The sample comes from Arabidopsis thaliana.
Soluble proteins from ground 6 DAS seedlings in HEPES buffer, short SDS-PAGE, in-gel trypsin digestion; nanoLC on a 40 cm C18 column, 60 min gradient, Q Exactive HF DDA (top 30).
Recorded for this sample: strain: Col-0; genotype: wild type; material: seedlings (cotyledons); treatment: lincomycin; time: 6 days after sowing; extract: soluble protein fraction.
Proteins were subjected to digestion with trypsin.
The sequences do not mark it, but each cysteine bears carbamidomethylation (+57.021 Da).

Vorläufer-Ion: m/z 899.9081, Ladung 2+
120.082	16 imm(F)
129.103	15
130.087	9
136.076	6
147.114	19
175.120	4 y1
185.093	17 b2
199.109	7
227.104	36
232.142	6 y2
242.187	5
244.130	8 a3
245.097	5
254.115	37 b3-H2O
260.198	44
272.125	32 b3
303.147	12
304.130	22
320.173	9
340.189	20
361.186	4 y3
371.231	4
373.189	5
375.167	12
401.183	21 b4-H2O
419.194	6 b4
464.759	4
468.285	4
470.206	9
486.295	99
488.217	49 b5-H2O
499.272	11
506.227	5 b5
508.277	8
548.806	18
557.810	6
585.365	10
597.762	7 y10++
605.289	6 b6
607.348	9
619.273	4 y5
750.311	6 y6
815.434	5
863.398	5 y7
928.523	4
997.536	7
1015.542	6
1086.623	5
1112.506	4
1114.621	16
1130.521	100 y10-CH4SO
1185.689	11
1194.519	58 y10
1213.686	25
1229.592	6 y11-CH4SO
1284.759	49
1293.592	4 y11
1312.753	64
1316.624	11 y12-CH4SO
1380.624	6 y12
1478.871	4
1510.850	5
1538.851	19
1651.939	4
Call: [Acetyl]-AASFSVPSM[Oxidation]IMEEEGR
Chance of being right: 0.99
Also possible: none close
PTMs: acetylation on the N-terminus and oxidation on M9 | Chemical formula: C75H119N19O28S2 | Calculated mass: 1797.7913 Da | Intensity explained: 39% | Observed mass: 1797.802 Da | Residues the ladder does not order: A1-A2, P7-M9